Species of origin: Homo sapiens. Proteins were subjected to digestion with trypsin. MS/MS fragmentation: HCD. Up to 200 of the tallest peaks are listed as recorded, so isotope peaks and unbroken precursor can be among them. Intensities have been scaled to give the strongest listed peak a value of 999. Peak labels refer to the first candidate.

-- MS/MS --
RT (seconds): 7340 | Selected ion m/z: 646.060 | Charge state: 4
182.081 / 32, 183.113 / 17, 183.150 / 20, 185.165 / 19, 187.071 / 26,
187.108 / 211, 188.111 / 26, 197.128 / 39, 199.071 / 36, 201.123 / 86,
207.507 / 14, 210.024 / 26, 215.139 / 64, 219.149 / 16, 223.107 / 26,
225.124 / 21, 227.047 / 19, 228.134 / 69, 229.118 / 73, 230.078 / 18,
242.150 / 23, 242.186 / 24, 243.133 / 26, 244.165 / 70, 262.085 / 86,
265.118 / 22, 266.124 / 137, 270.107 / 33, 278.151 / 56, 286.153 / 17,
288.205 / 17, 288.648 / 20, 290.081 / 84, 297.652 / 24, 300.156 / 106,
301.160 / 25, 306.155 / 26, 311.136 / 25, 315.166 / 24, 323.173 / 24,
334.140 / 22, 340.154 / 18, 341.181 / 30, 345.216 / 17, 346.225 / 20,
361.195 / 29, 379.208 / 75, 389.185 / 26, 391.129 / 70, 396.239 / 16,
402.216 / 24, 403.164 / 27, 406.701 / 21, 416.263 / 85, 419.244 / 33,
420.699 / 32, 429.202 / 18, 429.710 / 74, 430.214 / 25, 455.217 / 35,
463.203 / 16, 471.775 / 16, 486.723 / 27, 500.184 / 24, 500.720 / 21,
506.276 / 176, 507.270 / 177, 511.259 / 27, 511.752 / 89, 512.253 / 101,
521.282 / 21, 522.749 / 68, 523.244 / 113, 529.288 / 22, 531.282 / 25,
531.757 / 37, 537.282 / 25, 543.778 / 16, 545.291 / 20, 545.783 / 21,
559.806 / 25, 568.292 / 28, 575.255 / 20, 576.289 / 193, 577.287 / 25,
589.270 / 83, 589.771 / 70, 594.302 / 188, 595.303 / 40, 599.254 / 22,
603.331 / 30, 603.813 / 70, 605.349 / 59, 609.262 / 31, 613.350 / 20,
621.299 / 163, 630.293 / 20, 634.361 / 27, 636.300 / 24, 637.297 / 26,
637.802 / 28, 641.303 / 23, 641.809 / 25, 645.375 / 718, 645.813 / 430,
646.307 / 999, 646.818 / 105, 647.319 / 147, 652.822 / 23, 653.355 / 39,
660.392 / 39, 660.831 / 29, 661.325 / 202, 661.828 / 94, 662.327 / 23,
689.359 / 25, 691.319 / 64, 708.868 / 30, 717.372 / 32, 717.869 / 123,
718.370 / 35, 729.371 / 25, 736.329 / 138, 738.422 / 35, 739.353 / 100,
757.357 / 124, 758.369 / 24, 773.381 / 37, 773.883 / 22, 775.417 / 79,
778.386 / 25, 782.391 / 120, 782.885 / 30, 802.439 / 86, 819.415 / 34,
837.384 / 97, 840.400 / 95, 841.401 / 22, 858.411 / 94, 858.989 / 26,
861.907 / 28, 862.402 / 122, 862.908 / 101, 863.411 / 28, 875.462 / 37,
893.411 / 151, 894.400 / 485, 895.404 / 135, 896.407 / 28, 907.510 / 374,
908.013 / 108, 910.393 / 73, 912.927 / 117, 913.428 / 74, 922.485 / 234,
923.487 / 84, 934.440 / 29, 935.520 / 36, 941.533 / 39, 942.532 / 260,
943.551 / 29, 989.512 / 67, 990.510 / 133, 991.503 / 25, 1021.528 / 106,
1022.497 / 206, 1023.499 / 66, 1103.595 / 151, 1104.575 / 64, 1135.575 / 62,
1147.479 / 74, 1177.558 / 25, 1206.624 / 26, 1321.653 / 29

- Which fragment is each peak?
  internal SL-H2O: 183.11
internal DA: 187.07
internal SL: 201.12
internal EI-CO: 215.14
internal EI-H2O: 225.12
internal ID: 229.12
internal QI: 242.15
internal LK: 242.19
internal EI: 243.13
internal TC(+57.02): 262.09
internal YT: 265.12
b2: 266.12
b5-H2O++: 288.65
internal C(+57.02)E: 290.08
b5++: 297.65
internal IDA: 300.16
internal IDA iso1: 301.16
y2: 306.16
b3-H2O: 361.20
b3: 379.21
internal TC(+57.02)E: 391.13
y3-NH3: 402.22
internal C(+57.02)EI: 403.16
y3: 419.24
b7-H2O++: 420.70
internal EIDA: 429.20
b7++: 429.71
b7++ iso1: 430.21
b8-H2O++: 500.72
y4: 506.28
b4: 507.27
y9++: 511.75
y9++ iso1: 512.25
y10++: 568.29
b5-H2O: 576.29
b5-H2O iso1: 577.29
b5: 594.30
b5 iso1: 595.30
y11++: 603.81
y5: 621.30
precursor-NH3++++: 641.81
y12-NH3++: 652.82
y12++: 661.33
y12++ iso1: 661.83
y12++ iso2: 662.33
y13-H2O++: 708.87
y13++: 717.87
y13++ iso1: 718.37
a6: 729.37
y6: 736.33
b6-H2O: 739.35
b6: 757.36
y14-H2O++: 773.38
y14-H2O++ iso1: 773.88
y14++: 782.39
y7: 837.38
b7-H2O: 840.40
b7-H2O iso1: 841.40
b7: 858.41
y15++: 862.40
y15++ iso1: 862.91
y15++ iso2: 863.41
y8: 894.40
y8 iso1: 895.40
y8 iso2: 896.41
y16++: 912.93
y16++ iso1: 913.43
y9: 1022.50
y9 iso1: 1023.50
y10: 1135.58
b9: 1147.48
y11: 1206.62
y12: 1321.65

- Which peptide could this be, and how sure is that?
  HQIQSYTC(+57.02)EIDALKGTN(+0.98)DSLMR
Estimated probability: 0.90
Other possibilities: n/a